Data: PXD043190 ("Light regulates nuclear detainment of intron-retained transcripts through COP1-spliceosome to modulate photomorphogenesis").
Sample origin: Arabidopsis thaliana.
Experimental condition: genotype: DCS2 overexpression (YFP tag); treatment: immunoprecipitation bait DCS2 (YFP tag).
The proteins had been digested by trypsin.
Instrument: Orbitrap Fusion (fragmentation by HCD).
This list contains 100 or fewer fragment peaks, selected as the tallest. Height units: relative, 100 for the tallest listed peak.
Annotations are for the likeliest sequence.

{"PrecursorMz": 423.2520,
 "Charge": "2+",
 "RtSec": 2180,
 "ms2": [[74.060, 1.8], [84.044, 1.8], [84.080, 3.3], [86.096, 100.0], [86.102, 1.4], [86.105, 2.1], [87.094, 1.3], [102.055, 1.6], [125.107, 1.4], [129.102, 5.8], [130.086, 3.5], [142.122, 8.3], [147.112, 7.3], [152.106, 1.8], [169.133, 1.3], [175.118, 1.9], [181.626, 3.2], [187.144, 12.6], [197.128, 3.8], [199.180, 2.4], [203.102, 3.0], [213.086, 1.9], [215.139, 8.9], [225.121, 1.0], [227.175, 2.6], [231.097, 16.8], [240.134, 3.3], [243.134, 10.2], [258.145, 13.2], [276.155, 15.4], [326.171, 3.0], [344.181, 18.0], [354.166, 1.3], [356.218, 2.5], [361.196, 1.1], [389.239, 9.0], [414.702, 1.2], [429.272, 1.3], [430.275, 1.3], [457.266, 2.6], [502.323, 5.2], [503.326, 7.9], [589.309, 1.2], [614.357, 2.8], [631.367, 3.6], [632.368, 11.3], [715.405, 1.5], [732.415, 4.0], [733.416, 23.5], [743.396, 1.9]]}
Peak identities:
| m/z | ion |
|---|---|
| 147.112 | y1 +K |
| 276.155 | y2 +E |
| 389.239 | y3 +I |
| 502.323 | y4 +L |
| 631.367 | y5 +E |
| 732.415 | y6 +T |
| 215.139 | b2 +IT |
| 344.181 | b3 +E |
| 457.266 | b4 +L |
| 129.102 | y1-H2O |
| 130.086 | y1-NH3 |
| 258.145 | y2-H2O |
| 197.128 | b2-H2O |
| 326.171 | b3-H2O |
| 187.144 | a2 |
| 429.272 | a4 |
| 199.180 | internal LI-CO |
| 203.102 | internal TE-CO |
| 213.086 | internal TE-H2O |
| 225.121 | internal EL-H2O |
| 227.175 | internal LI |
| 231.097 | internal TE |
| 243.134 | internal EL |
| 356.218 | internal ELI |
| 74.060 | imm T |
| 84.044 | imm E-H2O |
| 84.080 | imm K-NH3 |
| 86.096 | imm L/I |
| 102.055 | imm E |
Peptide call: ITELIEK, 0.95
Molecular formula: C38H68N8O13
Mass error: -1.3 ppm
Observed mass: 844.489 Da
Order taken from the database: none